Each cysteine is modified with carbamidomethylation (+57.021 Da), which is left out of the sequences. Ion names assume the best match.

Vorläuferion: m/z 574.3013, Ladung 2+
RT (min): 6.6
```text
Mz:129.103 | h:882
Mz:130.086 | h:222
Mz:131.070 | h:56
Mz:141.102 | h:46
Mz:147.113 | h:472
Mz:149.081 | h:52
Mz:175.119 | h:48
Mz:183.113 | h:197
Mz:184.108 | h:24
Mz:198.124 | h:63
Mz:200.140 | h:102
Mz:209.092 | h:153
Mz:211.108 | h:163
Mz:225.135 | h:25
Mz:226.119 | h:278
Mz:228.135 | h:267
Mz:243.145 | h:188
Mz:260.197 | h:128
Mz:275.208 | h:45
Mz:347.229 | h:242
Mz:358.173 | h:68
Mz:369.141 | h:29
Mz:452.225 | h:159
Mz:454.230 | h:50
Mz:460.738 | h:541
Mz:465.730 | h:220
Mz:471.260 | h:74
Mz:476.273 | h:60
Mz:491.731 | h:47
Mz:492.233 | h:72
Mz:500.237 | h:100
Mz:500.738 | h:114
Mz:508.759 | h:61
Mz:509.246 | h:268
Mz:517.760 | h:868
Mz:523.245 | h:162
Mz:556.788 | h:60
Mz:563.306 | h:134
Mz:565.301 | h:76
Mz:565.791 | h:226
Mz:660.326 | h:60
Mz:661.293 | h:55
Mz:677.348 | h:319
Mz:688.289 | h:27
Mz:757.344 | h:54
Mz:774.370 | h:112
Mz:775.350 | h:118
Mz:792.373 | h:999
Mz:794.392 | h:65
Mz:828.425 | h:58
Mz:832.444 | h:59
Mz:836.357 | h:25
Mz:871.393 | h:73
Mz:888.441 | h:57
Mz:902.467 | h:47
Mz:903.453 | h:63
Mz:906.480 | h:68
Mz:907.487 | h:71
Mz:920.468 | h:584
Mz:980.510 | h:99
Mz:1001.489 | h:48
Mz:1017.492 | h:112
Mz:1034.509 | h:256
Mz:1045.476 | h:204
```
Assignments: 792.37 = y7; 129.10 = y1-18; 517.76 = y9^2; 920.47 = y8; 460.74 = y8^2; 147.11 = y1; 677.35 = y6; 509.25 = y9-17^2; 228.14 = b2; 1034.51 = y9; 347.23 = y3; 565.79 = parent-17^2; 130.09 = y1-17; 243.15 = internal NK; 211.11 = b2-17; 452.23 = y8-17^2; 563.31 = y5; 260.20 = y2; 775.35 = y7-17; 1017.49 = y9-17; 774.37 = y7-18; 200.14 = a2; 565.30 = parent-18^2; 471.26 = b4; 358.17 = internal NKD; 508.76 = y9-18^2; 476.27 = y4; 660.33 = y6-17; 454.23 = b4-17; 1001.49 = b9; 902.47 = y8-18
Best candidate: INKDNSESLK
Match confidence: very strong, 99%
Not ruled out: none
Molecular formula: C47H82N14O19
Explained intensity: 74%
Backbone bonds with an ion: 9 of 9
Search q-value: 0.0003
Protein: 5-azacytidine-induced protein 2 (Azi2, Q9QYP6)
Protein's organism: Mus musculus

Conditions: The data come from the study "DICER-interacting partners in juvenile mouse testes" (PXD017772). This one is from Mus musculus. Recorded for this sample: material: testis lysate; time: 17-18 days postpartum; treatment: anti-DICER immunoprecipitation; extract: immunoprecipitate, on-bead trypsin digest. Proteins were proteolysed with trypsin. Data were collected with HCD fragmentation on Q Exactive HF-X.